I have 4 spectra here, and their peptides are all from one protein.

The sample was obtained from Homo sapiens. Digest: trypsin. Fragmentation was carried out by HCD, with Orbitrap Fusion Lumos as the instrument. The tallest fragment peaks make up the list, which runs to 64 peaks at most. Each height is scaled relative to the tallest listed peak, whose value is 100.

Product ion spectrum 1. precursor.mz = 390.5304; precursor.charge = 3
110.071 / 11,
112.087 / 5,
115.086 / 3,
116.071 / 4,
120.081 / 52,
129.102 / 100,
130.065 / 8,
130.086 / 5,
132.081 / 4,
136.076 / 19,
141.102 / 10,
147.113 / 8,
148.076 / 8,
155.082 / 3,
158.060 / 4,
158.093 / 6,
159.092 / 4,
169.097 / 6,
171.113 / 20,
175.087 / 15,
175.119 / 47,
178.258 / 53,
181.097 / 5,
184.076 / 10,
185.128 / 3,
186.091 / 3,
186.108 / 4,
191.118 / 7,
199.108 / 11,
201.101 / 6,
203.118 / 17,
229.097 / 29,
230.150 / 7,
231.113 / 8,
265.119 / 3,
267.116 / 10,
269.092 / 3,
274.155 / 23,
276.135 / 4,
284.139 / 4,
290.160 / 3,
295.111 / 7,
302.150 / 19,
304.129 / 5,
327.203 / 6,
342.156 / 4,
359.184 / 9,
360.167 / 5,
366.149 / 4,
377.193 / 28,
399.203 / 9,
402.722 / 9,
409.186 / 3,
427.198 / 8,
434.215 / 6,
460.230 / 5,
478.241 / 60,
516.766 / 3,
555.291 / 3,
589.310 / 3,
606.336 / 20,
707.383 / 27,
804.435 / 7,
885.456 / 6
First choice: M(ox)FAPTKTW(ox)R (high)
Marked peaks: 112.09 is imm. R-NH3, 120.08 is imm. F, 158.09 is y1-NH3, 159.09 is imm. W, 175.12 is y1, 231.11 is y3-NH3^2, 267.12 is a2, 295.11 is b2, 302.15 is b3-CH4SO, 327.20 is int PTK, 359.18 is y2-H2O, 360.17 is y2-NH3, 366.15 is b3, 377.19 is y2, 399.20 is b4-CH4SO, 402.72 is y6^2, 460.23 is y3-H2O, 478.24 is y3, 589.31 is y4-NH3, 606.34 is y4, 707.38 is y5, 804.44 is y6

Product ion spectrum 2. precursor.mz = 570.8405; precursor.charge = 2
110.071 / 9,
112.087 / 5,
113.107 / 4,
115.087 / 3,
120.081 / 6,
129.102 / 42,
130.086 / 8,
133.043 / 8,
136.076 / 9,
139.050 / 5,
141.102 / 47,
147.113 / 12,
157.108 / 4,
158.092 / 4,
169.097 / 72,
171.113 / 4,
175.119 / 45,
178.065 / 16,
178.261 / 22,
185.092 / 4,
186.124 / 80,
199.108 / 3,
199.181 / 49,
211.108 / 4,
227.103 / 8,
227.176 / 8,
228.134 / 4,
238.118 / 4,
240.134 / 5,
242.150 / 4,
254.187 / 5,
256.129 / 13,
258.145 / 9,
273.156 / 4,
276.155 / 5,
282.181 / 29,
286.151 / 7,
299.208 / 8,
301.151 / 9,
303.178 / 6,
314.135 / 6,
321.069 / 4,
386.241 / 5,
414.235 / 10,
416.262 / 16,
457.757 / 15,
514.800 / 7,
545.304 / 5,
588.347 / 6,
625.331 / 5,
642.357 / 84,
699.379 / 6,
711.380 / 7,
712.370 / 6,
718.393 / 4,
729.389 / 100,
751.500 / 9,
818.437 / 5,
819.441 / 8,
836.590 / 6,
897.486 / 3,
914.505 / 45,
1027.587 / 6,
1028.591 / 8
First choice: ILK(cam)SPEIQR (high)
Marked peaks: 112.09 is imm. R-NH3, 157.11 is y1-H2O, 158.09 is y1-NH3, 175.12 is y1, 185.09 is int SP, 199.11 is int PE-CO, 199.18 is a2, 227.10 is int PE, 227.18 is b2, 242.15 is int IQ, 273.16 is y4^2, 286.15 is y2-NH3, 299.21 is int LK(cam), 303.18 is y2, 314.14 is int SPE, 386.24 is int LK(cam)S, 416.26 is y3, 457.76 is y7^2, 545.30 is y4, 625.33 is y5-NH3, 642.36 is y5, 711.38 is y6-H2O, 729.39 is y6, 897.49 is y7-NH3, 914.51 is y7, 1027.59 is y8

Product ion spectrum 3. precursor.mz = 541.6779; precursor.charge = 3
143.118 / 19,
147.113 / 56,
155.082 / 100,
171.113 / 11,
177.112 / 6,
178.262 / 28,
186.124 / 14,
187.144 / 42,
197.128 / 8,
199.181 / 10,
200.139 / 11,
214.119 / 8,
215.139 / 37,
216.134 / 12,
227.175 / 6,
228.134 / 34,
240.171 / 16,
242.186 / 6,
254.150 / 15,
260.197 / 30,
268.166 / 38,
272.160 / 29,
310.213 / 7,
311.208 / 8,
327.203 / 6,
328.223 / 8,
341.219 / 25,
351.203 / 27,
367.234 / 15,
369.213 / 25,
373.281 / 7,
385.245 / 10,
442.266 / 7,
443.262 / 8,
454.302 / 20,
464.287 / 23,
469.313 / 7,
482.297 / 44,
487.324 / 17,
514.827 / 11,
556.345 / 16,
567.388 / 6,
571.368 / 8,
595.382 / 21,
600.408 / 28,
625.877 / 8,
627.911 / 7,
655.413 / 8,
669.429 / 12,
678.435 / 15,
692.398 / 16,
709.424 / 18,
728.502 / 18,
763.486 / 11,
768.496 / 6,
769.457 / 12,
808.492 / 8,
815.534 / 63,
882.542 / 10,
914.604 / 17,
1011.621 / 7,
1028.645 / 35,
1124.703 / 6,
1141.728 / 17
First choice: PGITLLNVSKLNILK (very high)
Marked peaks: 143.12 is int GI-CO, 147.11 is y1, 155.08 is b2, 171.11 is int GI, 186.12 is int NV-CO, 187.14 is y3^2, 197.13 is int IT-H2O, 199.18 is int LL-CO, 200.14 is int LN-CO, 214.12 is int NV, 215.14 is int IT, 216.13 is int SK, 227.18 is int LL, 228.13 is int LN, 240.17 is a3, 242.19 is y2-H2O, 254.15 is int GIT-H2O, 260.20 is y2, 268.17 is b3, 272.16 is int GIT, 310.21 is int ITL-H2O, 327.20 is int LNV, 328.22 is int ITL, 341.22 is a4, 351.20 is b4-H2O, 369.21 is b4, 373.28 is y3, 385.25 is int GITL, 442.27 is int TLLN, 443.26 is int SKLN, 454.30 is a5, 464.29 is b5-H2O, 469.31 is y4-H2O, 482.30 is b5, 487.32 is y4, 514.83 is y9^2, 567.39 is a6, 571.37 is y10^2, 595.38 is b6, 600.41 is y5, 625.88 is b12^2, 627.91 is y11^2, 669.43 is y12-H2O^2, 678.44 is y12^2, 692.40 is b7-NH3, 709.42 is b7, 728.50 is y6, 763.49 is y14^2, 808.49 is b8, 815.53 is y7, 914.60 is y8, 1011.62 is y9-NH3, 1028.65 is y9, 1124.70 is y10-NH3, 1141.73 is y10

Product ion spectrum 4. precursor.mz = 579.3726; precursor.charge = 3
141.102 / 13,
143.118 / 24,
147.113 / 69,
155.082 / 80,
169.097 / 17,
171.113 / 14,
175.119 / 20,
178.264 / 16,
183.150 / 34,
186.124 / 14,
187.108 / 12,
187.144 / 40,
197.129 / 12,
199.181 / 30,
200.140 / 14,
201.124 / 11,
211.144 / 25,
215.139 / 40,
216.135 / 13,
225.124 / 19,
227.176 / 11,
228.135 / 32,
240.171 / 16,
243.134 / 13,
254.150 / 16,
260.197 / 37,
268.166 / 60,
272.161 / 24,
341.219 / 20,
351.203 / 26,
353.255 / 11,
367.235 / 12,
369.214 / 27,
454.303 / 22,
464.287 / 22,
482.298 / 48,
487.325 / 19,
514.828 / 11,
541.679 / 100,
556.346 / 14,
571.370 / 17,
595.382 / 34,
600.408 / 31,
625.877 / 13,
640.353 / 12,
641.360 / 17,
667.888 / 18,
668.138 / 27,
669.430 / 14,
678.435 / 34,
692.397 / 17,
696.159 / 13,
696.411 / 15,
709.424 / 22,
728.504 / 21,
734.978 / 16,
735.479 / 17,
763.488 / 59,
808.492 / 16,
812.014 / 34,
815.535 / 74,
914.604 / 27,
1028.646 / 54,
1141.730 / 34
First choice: IPGITLLNVSKLNILK (very high)
Marked peaks: 143.12 is int GI-CO, 147.11 is y1, 155.08 is int PG, 169.10 is int VS-H2O, 171.11 is int GI, 183.15 is a2, 187.11 is int VS, 187.14 is y3^2, 197.13 is int IT-H2O, 199.18 is int LL-CO, 200.14 is int LN-CO, 211.14 is b2, 215.14 is int IT, 216.14 is int SK, 227.18 is int LL, 228.14 is int LN, 240.17 is a3, 254.15 is int GIT-H2O, 260.20 is y2, 268.17 is b3, 272.16 is int GIT, 341.22 is int LLN, 369.21 is int PGIT, 454.30 is a5, 464.29 is b5-H2O, 482.30 is b5, 487.33 is y4, 514.83 is y9^2, 541.68 is y15^3, 571.37 is y10^2, 595.38 is b6, 600.41 is y5, 669.43 is y12-H2O^2, 678.44 is y12^2, 728.50 is y6, 734.98 is y13^2, 735.48 is y13^2 M+1, 763.49 is y14^2, 812.01 is y15^2, 815.54 is y7, 914.60 is y8, 1028.65 is y9, 1141.73 is y10

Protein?
Large ribosomal subunit protein uL4 (RPL4, P36578).

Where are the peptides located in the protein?
MFAPTKTWR (101-109), IPGITLLNVSKLNILK (224-239), PGITLLNVSKLNILK (225-239), ILKSPEIQR (292-300).

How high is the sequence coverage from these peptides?
In residues: 34 of 427, or 8%.